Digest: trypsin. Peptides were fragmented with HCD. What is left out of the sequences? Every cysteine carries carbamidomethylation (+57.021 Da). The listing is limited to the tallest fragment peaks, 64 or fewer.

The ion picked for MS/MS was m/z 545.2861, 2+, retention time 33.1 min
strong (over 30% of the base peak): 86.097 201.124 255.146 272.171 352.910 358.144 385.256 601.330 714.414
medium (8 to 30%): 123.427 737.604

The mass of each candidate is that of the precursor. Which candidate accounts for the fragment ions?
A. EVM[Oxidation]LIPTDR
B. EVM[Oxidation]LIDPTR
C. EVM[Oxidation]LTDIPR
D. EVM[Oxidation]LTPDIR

Result: C, EVM[Oxidation]LTDIPR. b and y ions matched in the spectrum: 2 for A, 2 for B, 4 for C and 2 for D.

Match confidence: confident
Interpreted peaks:
* 358.144 = b3-H2O
* 385.256 = y3
* 601.330 = y5
* 272.171 = y2
* 714.414 = y6
* 201.124 = a2
* 255.146 = y2-NH3
* 86.097 = L/I immonium